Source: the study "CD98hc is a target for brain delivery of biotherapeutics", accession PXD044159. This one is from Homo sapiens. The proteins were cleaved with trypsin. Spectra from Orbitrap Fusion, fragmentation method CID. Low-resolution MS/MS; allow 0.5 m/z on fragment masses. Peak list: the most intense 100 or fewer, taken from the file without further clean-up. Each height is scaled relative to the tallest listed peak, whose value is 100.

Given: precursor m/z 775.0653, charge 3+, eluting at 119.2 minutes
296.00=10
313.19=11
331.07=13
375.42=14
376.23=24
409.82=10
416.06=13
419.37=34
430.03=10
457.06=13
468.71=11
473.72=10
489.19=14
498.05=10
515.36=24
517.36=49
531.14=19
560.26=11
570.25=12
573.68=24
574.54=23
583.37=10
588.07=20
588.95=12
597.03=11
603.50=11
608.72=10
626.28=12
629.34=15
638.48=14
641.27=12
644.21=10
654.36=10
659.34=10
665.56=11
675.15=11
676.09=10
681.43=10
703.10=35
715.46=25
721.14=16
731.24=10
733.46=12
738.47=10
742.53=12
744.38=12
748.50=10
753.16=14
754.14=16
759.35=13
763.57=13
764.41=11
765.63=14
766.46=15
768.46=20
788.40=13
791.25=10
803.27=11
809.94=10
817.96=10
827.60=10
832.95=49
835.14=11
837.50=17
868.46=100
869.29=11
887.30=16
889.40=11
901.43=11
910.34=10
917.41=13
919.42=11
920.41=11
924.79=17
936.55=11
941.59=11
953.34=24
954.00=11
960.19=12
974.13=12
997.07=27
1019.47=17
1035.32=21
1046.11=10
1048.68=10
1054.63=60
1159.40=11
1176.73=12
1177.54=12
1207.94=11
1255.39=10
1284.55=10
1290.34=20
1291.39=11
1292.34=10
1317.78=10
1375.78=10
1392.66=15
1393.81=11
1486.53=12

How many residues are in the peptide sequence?
Length: 19 residues.

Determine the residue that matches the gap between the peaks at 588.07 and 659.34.
The two peaks differ by 71.27; this matches alanine (A), residue mass 71.04.

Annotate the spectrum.
376.23 -> y_1 +K(tmt) | 489.19 -> y_2 +I | 603.50 -> y_3 +N | 837.50 -> y_5 +PH | 419.37 -> y_5^2+ | 936.55 -> y_6 +V | 517.36 -> y_7^2+ +P | 638.48 -> y_9^2+ +EL | 703.10 -> y_10^2+ +E | 768.46 -> y_11^2+ +M | 832.95 -> y_12^2+ +E | 868.46 -> y_13^2+ +A | 953.34 -> y_15^2+ +GI | 997.07 -> y_16^2+ +S | 1054.63 -> y_17^2+ +D | 331.07 -> b_3 +SQD | 588.07 -> b_6 +SGI | 659.34 -> b_7 +A | 1290.34 -> b_12 | 1486.53 -> b_14 +PV | 457.06 -> b_5-H2O | 919.42 -> b_9 or y_6-NH3 | 1291.39 -> b_12 13C

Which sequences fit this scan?
SQDSGIAEMEELPVPHNIK(tmt) (prob. 99%)

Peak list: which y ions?
y1, y2, y3, y5, y6, y7, y9, y10, y11, y12, y13, y15, y16 and y17.

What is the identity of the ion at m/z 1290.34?
That peak, m/z 1290.34, is b_12: the first 12 residues (SQDSGIAEMEEL), charge 1+.

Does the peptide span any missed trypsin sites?
Missed cleavages: none.